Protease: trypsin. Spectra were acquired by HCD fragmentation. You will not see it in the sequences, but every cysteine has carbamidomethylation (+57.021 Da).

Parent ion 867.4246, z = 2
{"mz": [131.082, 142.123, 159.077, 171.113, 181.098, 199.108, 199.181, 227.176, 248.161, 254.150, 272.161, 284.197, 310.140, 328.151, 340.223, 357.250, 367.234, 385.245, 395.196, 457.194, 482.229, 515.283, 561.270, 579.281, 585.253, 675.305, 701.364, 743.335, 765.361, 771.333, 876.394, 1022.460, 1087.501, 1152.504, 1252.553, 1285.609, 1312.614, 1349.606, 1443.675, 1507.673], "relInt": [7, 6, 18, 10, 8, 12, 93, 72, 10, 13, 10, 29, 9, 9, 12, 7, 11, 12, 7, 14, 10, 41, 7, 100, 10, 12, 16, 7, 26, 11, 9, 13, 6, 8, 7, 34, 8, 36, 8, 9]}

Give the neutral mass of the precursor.
First m/z − 1.00728, then × 2: 1732.835 Da.

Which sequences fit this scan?
LLGTPTEEQWPSM(+15.99)TK
Confidence in the match: 99%
Lower-ranked matches: none found

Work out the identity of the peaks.
579.281 -> y_5, 199.181 -> a_2, 227.176 -> b_2, 515.283 -> y_5-CH4SO, 1349.606 -> y_11, 1285.609 -> y_11-CH4SO, 284.197 -> b_3, 765.361 -> y_6, 159.077 -> GT internal, 701.364 -> y_6-CH4SO, 457.194 -> PTEE internal, 254.150 -> LGT-H2O internal, 1022.460 -> y_8, 199.108 -> TP internal, 675.305 -> y_11++, 385.245 -> b_4, 771.333 -> PTEEQW internal, 367.234 -> b_4-H2O, 585.253 -> PTEEQ internal, 171.113 -> LG internal, 482.229 -> y_4, 248.161 -> y_2, 272.161 -> LGT internal, 310.140 -> PTE-H2O internal, 328.151 -> PTE internal, 876.394 -> y_7-NH3, 1507.673 -> y_13, 1443.675 -> y_13-CH4SO, 181.098 -> TP-H2O internal, 395.196 -> y_3, 1252.553 -> y_10, 357.250 -> a_4, 561.270 -> y_5-H2O, 131.082 -> GT-CO internal, 1087.501 -> y_9-CH4SO

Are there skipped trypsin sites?
Missed sites: 0.

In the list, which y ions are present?
y2, y3, y4, y5, y6, y8, y10, y11 and y13.

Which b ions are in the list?
b2, b3 and b4.

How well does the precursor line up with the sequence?
By calculation the m/z is 867.4244, which means an error of +0.3 ppm.